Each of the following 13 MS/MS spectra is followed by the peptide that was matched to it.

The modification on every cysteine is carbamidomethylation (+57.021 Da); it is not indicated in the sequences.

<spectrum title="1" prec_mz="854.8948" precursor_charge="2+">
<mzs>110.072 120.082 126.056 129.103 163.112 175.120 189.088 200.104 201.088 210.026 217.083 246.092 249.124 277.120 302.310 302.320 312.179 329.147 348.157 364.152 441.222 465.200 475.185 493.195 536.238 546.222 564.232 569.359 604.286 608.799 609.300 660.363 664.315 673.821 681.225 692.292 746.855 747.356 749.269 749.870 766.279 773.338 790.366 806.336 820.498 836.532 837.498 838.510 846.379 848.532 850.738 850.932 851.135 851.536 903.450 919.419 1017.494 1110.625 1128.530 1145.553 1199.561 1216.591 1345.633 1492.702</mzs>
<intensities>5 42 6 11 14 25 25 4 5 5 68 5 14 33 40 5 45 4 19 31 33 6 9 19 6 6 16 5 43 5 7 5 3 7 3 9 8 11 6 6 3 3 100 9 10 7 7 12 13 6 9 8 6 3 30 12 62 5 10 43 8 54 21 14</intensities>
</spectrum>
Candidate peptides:
- SEFEAQNIWYEHR: secure, 99%
Mods: none
Formula: C77H105N21O24
Protein's organism: Bos taurus
Peak identities:
790.366  y5
217.083  b2
1017.494  y7
1216.591  y9
312.179  y2
604.286  y4
1145.553  y8
120.082  imm(F)
277.120  int EF
441.222  y3
364.152  b3
903.450  y6
175.120  y1
189.088  a2
1345.633  y10
493.195  b4
348.157  int FEA
564.232  b5
1492.702  y11
249.124  int EF-CO
846.379  precursor-NH3^2
919.419  b8
747.356  y11^2+i
1128.530  y8-NH3
806.336  b7
475.185  b4-H2O
692.292  b6
746.855  y11^2
1199.561  y9-NH3
609.300  y9^2+i
546.222  b5-H2O
465.200  a4
536.238  a5
201.088  int EA
608.799  y9^2
110.072  imm(H)
329.147  int EAQ
200.104  int AQ
664.315  y10-H2O^2
773.338  y5-NH3

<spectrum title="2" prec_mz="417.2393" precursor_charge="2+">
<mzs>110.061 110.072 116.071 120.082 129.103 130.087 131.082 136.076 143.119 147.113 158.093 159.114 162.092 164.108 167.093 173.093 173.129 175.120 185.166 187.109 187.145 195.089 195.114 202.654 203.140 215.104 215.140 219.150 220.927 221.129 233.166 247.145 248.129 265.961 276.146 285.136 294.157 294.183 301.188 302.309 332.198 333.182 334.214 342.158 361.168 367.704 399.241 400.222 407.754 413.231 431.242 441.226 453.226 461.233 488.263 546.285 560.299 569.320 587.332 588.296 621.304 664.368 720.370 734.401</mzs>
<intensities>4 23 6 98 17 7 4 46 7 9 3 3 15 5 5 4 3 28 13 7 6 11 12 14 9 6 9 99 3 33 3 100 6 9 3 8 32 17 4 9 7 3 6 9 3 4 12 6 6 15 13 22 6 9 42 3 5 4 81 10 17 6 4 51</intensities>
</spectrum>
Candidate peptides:
- VFVGHFK: secure, 99%
Mods: none
Formula: C42H60N10O8
Protein's organism: Bos taurus
Peak identities:
247.145  b2
219.150  a2
120.082  imm(F)
587.332  y5
734.401  y6
488.263  y4
294.157  int VGH
110.072  imm(H)
441.226  int FVGH
129.103  y1-H2O
294.183  y2
413.231  y3-H2O
431.242  y3
195.089  int GH
342.158  int GHF
147.113  y1
285.136  int HF
130.087  y1-NH3
167.093  int GH-CO
367.704  y6^2

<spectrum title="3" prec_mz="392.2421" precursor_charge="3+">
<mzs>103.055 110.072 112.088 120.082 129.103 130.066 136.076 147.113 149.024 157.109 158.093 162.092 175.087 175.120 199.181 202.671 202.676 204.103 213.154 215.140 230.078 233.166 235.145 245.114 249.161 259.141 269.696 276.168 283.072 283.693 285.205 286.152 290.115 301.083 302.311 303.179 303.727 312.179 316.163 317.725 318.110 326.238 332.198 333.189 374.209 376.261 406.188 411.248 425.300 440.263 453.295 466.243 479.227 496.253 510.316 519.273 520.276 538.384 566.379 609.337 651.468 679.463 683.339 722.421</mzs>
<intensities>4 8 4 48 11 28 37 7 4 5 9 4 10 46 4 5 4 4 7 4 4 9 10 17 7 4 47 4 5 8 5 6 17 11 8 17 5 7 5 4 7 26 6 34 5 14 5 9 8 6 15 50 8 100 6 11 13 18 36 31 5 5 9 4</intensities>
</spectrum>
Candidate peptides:
- RKPALIYGTR: secure, 99%
Mods: none
Formula: C53H91N17O13
Protein's organism: Bos taurus
Peak identities:
496.253  y4
175.120  y1
136.076  imm(Y)
566.379  b5
333.189  y3
609.337  y5
538.384  a5
453.295  b4
158.093  y1-NH3
283.693  b5^2
479.227  y4-NH3
425.300  a4
157.109  y1-H2O
285.205  b2
316.163  y3-NH3
651.468  a6
679.463  b6
112.088  imm(R-NH3)
722.421  y6
276.168  y2
259.141  y2-NH3

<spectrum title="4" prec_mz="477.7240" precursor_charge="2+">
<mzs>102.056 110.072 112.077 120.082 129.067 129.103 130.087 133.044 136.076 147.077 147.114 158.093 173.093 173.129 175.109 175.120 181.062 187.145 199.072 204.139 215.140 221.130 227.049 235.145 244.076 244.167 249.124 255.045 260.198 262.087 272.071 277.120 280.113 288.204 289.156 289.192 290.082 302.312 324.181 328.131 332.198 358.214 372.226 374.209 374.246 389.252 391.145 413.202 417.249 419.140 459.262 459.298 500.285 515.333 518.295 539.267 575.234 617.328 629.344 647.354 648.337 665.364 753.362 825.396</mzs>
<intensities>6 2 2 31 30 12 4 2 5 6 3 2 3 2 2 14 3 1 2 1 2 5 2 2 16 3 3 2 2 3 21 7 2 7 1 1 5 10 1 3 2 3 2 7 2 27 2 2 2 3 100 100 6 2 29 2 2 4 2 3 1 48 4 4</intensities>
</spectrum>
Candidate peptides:
- ECFETLR: secure, 99%
Mods: only the fixed ones
Formula: C40H63N11O14S
Protein's organism: Bos taurus
Peak identities:
665.364  y5
120.082  imm(F)
518.295  y4
389.252  y3
272.071  b2-H2O
175.120  y1
288.204  y2
102.056  a1
500.285  y4-H2O
290.082  b2
825.396  y6
647.354  y5-H2O
419.140  b3-H2O
262.087  a2
133.044  imm(C(cam))
158.093  y1-NH3
372.226  y3-NH3
413.202  y6^2
324.181  y5-H2O^2
648.337  y5-NH3

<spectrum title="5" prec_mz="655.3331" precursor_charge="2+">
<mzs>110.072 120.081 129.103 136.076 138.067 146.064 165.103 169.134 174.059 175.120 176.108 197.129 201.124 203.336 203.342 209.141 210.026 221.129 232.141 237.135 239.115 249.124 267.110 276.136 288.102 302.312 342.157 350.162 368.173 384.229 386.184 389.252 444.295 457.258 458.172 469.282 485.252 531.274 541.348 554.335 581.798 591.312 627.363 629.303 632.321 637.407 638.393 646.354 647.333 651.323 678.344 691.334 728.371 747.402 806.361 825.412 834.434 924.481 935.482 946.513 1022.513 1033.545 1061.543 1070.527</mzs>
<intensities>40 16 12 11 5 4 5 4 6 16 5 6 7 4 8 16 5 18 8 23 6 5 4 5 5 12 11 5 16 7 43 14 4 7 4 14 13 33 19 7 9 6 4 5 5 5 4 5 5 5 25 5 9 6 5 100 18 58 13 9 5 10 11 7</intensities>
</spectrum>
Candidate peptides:
- FTHVFSSDLTR: secure, 99%
Mods: none
Formula: C59H88N16O18
Protein's organism: Bos taurus
Peak identities:
825.412  y7
924.481  y8
386.184  b3
110.072  imm(H)
531.274  y9^2
678.344  y6
237.135  int HV
221.129  a2
209.141  int HV-CO
175.120  y1
368.173  b3-H2O
120.081  imm(F)
389.252  y3
485.252  b4
1061.543  y9
581.798  y10^2
457.258  a4
239.115  int TH
591.312  y5
632.321  b5
249.124  b2

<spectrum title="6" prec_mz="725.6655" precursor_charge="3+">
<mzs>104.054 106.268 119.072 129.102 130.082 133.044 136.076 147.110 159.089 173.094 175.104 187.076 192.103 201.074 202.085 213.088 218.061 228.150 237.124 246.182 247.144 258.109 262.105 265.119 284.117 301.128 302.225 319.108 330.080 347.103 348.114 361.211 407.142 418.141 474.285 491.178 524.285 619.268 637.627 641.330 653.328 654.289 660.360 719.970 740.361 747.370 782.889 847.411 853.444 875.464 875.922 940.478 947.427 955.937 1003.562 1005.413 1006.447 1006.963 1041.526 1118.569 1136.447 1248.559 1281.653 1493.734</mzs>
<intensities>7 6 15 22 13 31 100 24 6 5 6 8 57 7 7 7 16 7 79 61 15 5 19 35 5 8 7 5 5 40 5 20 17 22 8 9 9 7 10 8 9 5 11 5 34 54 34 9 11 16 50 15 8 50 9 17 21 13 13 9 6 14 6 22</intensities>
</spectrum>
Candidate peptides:
- YTCGEAPDYDKSQWLDVK: secure, 99%
Mods: only the fixed ones
Formula: C96H139N23O33S
Protein's organism: Bos taurus
Peak identities:
136.076  imm(Y)
237.124  a2
246.182  y2
747.370  y12^2
875.922  y15^2
955.937  y16^2
347.103  int CGE
265.119  b2
782.889  y13^2
133.044  imm(C(cam))
1493.734  y12
129.102  y1-H2O
418.141  int CGEA
361.211  y3
407.142  b3-H2O
218.061  int CG
875.464  y7
637.627  y16^3
491.178  int PDYD
1003.562  y8
847.411  y14^2
641.330  y10^2
947.427  y16-NH3^2
213.088  int PD
1281.653  y10
319.108  int TCG
258.109  int GEA

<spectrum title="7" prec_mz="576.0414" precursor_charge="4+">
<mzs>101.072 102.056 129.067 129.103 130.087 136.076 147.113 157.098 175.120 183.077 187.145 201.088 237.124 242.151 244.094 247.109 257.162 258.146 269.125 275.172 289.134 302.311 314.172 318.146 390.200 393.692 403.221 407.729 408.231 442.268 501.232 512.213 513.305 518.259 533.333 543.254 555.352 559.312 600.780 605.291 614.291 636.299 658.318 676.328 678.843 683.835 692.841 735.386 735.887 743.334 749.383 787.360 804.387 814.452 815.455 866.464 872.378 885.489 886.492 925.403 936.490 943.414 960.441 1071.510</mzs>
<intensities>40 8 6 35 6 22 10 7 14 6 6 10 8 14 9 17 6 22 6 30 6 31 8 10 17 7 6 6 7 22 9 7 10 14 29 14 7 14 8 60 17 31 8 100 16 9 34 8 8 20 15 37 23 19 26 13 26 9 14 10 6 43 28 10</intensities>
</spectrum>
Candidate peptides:
- ERQEAEEAKEALLQASQDQK: secure, 99%
Mods: none
Formula: C94H157N29O38
Protein's organism: Bos taurus
Peak identities:
676.328  y6
605.291  y5
943.414  b8
101.072  imm(Q)
787.360  y7-NH3
129.103  y1-H2O
692.841  b12^2
636.299  b11^2
275.172  y2
872.378  b7
804.387  y7
442.268  int KEAL
258.146  y2-NH3
743.334  b6
614.291  b5
390.200  y3
749.383  b13^2
543.254  b4
518.259  y4
242.151  int LQ
147.113  y1
1071.510  b9
201.088  int EA
925.403  b8-H2O
501.232  y4-NH3
683.835  b12-H2O^2
244.094  int QD
102.056  a1
658.318  y6-H2O
314.172  int EAL
600.780  b10^2
393.692  y7-H2O^2
257.162  y2-H2O
269.125  b2-NH3
130.087  y1-NH3
183.077  int EA-H2O

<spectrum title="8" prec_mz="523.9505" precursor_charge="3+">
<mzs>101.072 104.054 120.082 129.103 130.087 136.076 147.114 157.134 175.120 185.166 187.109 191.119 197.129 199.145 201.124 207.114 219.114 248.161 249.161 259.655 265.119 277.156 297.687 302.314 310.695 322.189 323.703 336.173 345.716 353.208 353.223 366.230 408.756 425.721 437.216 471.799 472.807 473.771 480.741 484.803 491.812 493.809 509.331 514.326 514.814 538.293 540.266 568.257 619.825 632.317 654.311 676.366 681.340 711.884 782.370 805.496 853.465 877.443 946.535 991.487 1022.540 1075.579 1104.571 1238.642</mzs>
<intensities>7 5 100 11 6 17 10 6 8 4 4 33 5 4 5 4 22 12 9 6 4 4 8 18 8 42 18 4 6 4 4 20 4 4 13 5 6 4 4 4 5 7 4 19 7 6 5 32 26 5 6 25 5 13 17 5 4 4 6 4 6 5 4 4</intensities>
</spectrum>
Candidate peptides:
- FAIYETVRDQVTK: secure, 99%
Mods: none
Formula: C71H112N18O22
Protein's organism: Bos taurus
Peak identities:
120.082  imm(F)
191.119  a2
619.825  y10^2
676.366  y11^2
219.114  b2
136.076  imm(Y)
711.884  y12^2
248.161  y2
129.103  y1-H2O
147.114  y1
249.161  int IY-CO
101.072  imm(Q)
130.087  y1-NH3
946.535  y8
538.293  y9^2
1075.579  y9
201.124  int TV
1238.642  y10
473.771  y8^2
277.156  int IY

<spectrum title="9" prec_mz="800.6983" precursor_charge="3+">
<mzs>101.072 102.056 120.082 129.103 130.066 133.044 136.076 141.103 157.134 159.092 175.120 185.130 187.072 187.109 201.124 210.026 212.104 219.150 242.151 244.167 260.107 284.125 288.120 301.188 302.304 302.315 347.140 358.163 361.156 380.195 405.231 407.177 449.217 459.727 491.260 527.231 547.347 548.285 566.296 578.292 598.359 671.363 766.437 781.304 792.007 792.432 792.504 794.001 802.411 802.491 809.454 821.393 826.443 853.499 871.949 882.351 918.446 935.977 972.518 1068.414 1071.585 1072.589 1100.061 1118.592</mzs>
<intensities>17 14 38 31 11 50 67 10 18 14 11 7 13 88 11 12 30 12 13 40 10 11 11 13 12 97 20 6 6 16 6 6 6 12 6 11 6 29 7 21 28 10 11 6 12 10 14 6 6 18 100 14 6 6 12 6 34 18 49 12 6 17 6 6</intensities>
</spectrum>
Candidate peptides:
- VFCNMETGETCVYPNPASVPK: probable, 90%
Mods: only the fixed ones
Formula: C103H158N26O34S3
Protein's organism: Bos taurus
Peak identities:
809.454  y8
136.076  imm(Y)
133.044  imm(C(cam))
972.518  y9
244.167  y2
120.082  imm(F)
129.103  y1-H2O
598.359  y6
380.195  int PNPA
102.056  imm(E)
242.151  y5-H2O^2
219.150  a2
1068.414  b9
288.120  int ETG
792.432  y8-NH3
566.296  int PNPASV
405.231  y8^2
361.156  int TCV
781.304  b6
1071.585  y10
882.351  b7
407.177  b3

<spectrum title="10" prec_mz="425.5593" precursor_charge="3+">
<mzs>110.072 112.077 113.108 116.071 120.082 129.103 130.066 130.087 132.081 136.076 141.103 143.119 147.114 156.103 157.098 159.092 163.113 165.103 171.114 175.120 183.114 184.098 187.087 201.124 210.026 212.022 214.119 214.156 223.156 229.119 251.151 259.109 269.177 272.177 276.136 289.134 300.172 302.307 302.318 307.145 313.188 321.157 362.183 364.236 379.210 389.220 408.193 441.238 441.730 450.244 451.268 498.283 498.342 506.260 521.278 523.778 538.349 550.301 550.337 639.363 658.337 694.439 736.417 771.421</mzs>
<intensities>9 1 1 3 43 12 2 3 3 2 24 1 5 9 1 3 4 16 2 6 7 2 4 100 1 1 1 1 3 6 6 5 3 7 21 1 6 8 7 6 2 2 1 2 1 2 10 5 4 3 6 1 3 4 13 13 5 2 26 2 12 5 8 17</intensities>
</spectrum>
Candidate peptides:
- DIFQLHLTCK: secure, 99%
Mods: only the fixed ones
Formula: C57H91N15O16S
Protein's organism: Bos taurus
Peak identities:
201.124  a2
120.082  imm(F)
276.136  int FQ
771.421  y6
523.778  y8^2
521.278  y4
658.337  y5
129.103  y1-H2O
408.193  y3
110.072  imm(H)
251.151  int LH
307.145  y2
229.119  b2
147.114  y1
441.238  y7-H2O^2
441.730  y7-NH3^2
130.087  y1-NH3
450.244  y7^2
223.156  int LH-CO
321.157  y5-NH3^2
389.220  int IFQ
364.236  int LHL
289.134  y2-H2O
379.210  int QLH

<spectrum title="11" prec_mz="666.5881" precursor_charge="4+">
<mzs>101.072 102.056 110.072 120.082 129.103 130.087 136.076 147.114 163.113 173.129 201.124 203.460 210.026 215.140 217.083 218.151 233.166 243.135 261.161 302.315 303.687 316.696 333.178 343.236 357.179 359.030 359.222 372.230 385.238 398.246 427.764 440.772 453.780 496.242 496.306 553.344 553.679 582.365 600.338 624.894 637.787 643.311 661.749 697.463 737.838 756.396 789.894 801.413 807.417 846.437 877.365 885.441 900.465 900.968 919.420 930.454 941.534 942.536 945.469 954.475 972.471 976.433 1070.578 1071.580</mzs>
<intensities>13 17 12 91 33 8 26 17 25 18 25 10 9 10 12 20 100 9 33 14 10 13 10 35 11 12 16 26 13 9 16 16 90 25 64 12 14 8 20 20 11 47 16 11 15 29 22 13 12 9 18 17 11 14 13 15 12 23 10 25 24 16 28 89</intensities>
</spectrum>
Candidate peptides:
- INGKDGIEKEHVEEISELFYDAK: probable, 90%
Mods: none
Formula: C118H183N29O41
Protein's organism: Bos taurus
Peak identities:
120.082  imm(F)
643.311  y5
129.103  y1-H2O
756.396  y6
136.076  imm(Y)
201.124  y2-NH3
954.475  b17^2
496.242  y4
972.471  y8
789.894  b14^2
218.151  y2
102.056  imm(E)
147.114  y1
885.441  y7
110.072  imm(H)
945.469  b17-H2O^2
333.178  y3
846.437  b15^2
130.087  y1-NH3

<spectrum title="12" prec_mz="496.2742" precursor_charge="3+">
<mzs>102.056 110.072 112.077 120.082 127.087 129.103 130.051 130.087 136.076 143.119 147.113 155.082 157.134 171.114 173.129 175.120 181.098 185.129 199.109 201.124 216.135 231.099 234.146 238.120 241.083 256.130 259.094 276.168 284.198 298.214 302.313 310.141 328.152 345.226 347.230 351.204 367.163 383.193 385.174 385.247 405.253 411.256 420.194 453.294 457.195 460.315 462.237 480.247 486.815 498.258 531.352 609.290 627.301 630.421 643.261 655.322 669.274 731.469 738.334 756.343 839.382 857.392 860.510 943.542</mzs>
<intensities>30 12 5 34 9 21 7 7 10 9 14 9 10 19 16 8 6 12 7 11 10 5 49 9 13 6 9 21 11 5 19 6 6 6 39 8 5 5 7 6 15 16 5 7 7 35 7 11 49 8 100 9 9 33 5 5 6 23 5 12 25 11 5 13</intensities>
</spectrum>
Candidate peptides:
- LGPTEEETVALLSK: secure, 99%
Mods: none
Formula: C65H111N15O24
Protein's organism: Bos taurus
Peak identities:
531.352  y5
234.146  y2
347.230  y3
460.315  y4
630.421  y6
102.056  imm(E)
839.382  b8-H2O
731.469  y7
129.103  y1-H2O
171.114  b2
173.129  int TV-CO
147.113  y1
241.083  int EE-H2O
756.343  b7
185.129  int AL
857.392  b8
480.247  b5-H2O
201.124  int TV
284.198  int VAL
216.135  y2-H2O
157.134  int AL-CO
238.120  int GPT-H2O
143.119  a2
609.290  b6-H2O
155.082  int GP
259.094  int EE
127.087  int GP-CO
627.301  b6
498.258  b5
351.204  b4-H2O
130.087  y1-NH3
457.195  int PTEE
199.109  int PT
385.174  int GPTE
181.098  int PT-H2O
256.130  int GPT
385.247  int TVAL
310.141  int PTE-H2O
328.152  int PTE
231.099  int TE
738.334  b7-H2O
860.510  y8
298.214  int ALL

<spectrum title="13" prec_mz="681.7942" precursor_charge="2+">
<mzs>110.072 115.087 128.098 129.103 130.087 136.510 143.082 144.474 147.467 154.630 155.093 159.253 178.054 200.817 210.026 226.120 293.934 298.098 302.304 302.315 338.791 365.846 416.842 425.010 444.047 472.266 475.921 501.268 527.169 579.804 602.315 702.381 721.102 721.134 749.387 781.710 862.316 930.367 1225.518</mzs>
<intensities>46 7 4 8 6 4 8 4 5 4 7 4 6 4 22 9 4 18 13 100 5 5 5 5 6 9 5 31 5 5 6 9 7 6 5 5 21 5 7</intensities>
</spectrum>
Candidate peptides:
- HCNDSFTPQEK: secure, 99%
Mods: only the fixed ones
Formula: C56H83N17O21S
Protein's organism: Bos taurus
Peak identities:
110.072  imm(H)
501.268  y4
862.316  b7
298.098  b2
129.103  y1-H2O
1225.518  y10
130.087  y1-NH3
602.315  y5
527.169  b4
749.387  y6

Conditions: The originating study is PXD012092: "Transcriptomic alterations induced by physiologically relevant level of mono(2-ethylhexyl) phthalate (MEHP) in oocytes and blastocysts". Derived from Bos taurus. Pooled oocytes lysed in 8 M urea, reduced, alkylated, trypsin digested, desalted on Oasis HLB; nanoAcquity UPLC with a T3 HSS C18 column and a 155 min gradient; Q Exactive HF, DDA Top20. Sample conditions: material: in vitro matured oocytes (pool of 200). The protease here was trypsin.